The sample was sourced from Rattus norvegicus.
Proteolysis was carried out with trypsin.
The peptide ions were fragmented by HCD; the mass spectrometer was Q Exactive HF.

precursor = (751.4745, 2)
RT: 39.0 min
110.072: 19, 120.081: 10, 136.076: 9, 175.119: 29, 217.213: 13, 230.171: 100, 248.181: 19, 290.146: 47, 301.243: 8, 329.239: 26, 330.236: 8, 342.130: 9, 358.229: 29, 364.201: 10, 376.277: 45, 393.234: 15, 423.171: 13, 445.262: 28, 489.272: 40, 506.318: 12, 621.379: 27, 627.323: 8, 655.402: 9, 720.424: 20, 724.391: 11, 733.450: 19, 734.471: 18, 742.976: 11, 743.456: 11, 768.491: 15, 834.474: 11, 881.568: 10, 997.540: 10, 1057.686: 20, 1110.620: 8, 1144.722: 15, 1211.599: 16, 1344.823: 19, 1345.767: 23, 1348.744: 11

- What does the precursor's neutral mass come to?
  Neutral mass = 2 × (m/z − 1.00728) = 1500.934 Da.

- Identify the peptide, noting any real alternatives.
  [+229.1629]-QSPLLIGSTK[+229.1629] (almost certain)

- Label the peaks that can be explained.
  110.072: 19 ?, 120.081: 10 ?, 136.076: 9 ?, 175.119: 29 ?, 217.213: 13 ?, 230.171: 100 intact tag, 248.181: 19 ?, 290.146: 47 ?, 301.243: 8 ?, 329.239: 26 ?, 330.236: 8 a1, 342.130: 9 ?, 358.229: 29 b1, 364.201: 10 ?, 376.277: 45 y1, 393.234: 15 ?, 423.171: 13 ?, 445.262: 28 b2, 489.272: 40 ?, 506.318: 12 ?, 621.379: 27 y4, 627.323: 8 ?, 655.402: 9 b4, 720.424: 20 ?, 724.391: 11 ?, 733.450: 19 ?, 734.471: 18 y5, 742.976: 11 ?, 743.456: 11 ?, 768.491: 15 b5, 834.474: 11 ?, 881.568: 10 b6, 997.540: 10 ?, 1057.686: 20 y8, 1110.620: 8 ?, 1144.722: 15 y9, 1211.599: 16 ?, 1344.823: 19 ?, 1345.767: 23 ?, 1348.744: 11 ?

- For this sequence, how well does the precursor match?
  The deviation from the calculated m/z of 751.4713 is +4.2 ppm.

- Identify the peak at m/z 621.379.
  The annotation at m/z 621.379 is y4, which stands for the last 4 residues (GSTK), charge 1+.

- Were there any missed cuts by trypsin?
  Missed cleavages: none.

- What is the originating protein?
  Fatty acid synthase (Fasn, P12785), residues 317 to 326.